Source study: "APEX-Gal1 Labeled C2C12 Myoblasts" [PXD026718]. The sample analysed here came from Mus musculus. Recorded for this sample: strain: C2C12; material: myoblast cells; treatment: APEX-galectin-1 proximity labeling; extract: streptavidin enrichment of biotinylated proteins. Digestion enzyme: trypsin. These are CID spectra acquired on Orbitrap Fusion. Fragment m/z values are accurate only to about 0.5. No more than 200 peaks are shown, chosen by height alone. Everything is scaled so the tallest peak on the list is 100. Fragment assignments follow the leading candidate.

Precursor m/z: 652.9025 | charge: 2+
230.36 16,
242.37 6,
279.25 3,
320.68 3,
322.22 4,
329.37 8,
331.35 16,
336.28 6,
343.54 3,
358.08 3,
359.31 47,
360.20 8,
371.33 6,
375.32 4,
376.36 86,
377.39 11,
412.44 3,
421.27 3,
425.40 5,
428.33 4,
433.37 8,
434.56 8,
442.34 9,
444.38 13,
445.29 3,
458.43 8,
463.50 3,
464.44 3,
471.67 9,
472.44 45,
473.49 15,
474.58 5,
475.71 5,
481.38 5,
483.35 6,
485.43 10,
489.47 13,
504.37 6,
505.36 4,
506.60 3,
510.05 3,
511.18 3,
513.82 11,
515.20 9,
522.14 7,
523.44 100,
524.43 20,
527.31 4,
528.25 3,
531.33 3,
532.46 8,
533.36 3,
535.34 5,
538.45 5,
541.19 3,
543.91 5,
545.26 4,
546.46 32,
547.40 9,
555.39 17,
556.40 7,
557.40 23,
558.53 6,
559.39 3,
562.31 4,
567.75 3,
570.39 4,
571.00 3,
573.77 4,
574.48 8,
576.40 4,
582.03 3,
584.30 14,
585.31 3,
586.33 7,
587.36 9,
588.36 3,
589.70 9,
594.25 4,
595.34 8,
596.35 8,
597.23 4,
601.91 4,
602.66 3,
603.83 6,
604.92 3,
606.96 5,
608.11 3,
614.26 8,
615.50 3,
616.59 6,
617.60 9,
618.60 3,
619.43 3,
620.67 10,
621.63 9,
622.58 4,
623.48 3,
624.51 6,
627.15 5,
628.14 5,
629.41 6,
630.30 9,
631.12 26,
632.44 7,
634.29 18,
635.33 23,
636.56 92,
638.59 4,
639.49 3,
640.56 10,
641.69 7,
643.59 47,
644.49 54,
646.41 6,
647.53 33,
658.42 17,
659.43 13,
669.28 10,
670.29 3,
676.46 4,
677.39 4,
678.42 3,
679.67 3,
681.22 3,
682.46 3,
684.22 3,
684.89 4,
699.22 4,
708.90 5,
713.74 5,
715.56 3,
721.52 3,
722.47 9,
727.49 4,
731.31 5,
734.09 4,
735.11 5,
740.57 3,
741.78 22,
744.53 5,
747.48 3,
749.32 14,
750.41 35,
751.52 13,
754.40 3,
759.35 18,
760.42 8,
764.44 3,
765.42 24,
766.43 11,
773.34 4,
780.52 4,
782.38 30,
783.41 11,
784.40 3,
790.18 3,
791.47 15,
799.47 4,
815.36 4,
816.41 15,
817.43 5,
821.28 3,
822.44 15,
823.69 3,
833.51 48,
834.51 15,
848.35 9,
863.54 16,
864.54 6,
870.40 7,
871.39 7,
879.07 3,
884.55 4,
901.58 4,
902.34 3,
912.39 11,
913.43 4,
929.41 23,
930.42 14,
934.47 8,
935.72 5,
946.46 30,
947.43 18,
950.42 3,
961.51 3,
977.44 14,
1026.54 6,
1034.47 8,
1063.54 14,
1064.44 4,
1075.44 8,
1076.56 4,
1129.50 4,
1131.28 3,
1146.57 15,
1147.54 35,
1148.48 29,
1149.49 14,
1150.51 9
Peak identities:
m/z 376.36: y1 +K[TMT6plex]
m/z 489.47: y2 +L
m/z 546.46: y3 +G
m/z 647.53: y4 +T
m/z 833.51: y5 +W
m/z 359.31: b1 +[TMT6plex]-E
m/z 472.44: b2 +I
m/z 658.42: b3 +W
m/z 759.35: b4 +T
m/z 816.41: b5 +G
m/z 640.56: b3-H2O
m/z 331.35: a1
m/z 444.38: a2
m/z 643.59: p-H2O++
m/z 360.20: b1 M+1
m/z 377.39: y1 M+1
m/z 473.49: b2 M+1
m/z 547.40: y3 M+1
m/z 760.42: b4 M+1
m/z 817.43: b5 M+1
m/z 834.51: y5 M+1
Candidates, best first:
  [TMT6plex]-EIWTGLK[TMT6plex] (confident, 99%)
Mods: a TMT 6/10/11-plex tag on the N-terminus and a TMT 6/10/11-plex tag on K7
Calculated monoisotopic mass: 1303.7906 Da
Share of listed intensity explained: 25%
Cleavages seen: 6 of 6
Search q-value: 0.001
Measured neutral mass: 1303.790 Da
Order taken from the database: none